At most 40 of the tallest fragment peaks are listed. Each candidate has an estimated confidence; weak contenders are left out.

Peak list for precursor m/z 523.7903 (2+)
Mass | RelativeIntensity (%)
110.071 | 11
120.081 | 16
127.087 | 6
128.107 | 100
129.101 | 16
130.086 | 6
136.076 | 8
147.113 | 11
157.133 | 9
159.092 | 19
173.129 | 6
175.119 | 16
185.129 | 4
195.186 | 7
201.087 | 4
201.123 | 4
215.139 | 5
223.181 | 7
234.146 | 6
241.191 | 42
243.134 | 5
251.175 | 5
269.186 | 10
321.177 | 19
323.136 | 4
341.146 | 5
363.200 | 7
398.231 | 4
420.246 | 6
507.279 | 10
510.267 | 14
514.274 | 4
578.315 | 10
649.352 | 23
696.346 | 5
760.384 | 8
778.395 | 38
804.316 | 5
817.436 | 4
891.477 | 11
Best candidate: [+42.0106]-LLEAASVSSK, high, 85%
Chemical formula: C45H79N11O17
Monoisotopic mass: 1045.5655 Da
Error: +0.5 ppm
Cleavages seen: 9 of 9
Protein match: Desmoplakin (DSP, P15924)
Protein positions: 2802-2811
Order not fixed by the main ion series: none
Annotated peaks: a(1) = 128.11; a(2) = 241.19; y(8) = 778.40; y(7) = 649.35; y(3) = 321.18; y(1)-18 = 129.10; y(1) = 147.11; y(9) = 891.48; y(5) = 507.28; y(6) = 578.32; b(2) = 269.19; y(8)-18 = 760.38; y(4) = 420.25; y(2) = 234.15; y(1)-17 = 130.09; LE-28 internal = 215.14; b(2)-18 = 251.18; LE internal = 243.13; b(3) = 398.23; EA internal = 201.09

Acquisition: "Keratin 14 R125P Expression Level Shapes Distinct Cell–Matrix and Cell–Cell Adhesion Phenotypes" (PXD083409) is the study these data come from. The sample is from Homo sapiens. Sample details: material: integrin adhesion complexes from keratinocytes; time: 72 h culture; extract: DTBP-crosslinked integrin adhesion complex isolation, in-gel trypsin digestion. Digest: trypsin. Acquisition was done on Q Exactive HF.